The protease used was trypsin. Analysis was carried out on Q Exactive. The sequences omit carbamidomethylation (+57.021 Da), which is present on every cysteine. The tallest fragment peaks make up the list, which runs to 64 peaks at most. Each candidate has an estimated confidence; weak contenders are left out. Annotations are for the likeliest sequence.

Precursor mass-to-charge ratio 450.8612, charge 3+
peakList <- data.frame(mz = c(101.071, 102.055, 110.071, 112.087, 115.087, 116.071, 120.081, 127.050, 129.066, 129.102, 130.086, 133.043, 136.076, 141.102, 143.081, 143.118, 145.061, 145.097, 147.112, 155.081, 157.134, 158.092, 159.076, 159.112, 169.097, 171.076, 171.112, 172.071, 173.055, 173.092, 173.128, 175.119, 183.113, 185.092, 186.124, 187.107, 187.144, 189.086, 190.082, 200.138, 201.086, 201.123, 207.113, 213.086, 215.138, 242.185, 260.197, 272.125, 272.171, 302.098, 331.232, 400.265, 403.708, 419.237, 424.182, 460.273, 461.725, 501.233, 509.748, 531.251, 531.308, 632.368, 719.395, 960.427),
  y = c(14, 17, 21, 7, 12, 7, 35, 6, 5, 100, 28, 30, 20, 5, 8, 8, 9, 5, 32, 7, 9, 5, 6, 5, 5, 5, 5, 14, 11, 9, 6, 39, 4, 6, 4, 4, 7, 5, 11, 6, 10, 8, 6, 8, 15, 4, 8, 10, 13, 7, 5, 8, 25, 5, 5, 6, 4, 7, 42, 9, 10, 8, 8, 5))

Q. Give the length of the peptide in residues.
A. 11 residues long.

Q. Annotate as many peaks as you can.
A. y1 = 175.119; y3 = 419.237; y6^2 = 403.708; y8^2 = 509.748; b2 = 173.055; y1-17 = 158.092; y8-17^2 = 501.233; a2 = 145.061; imm(R-17) = 112.087; imm(F) = 120.081; imm(C(cam)) = 133.043

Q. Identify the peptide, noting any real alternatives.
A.
  DGCPDACRPFR (0.99)

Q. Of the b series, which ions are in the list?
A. b2.

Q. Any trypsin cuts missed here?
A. Missed sites: 0.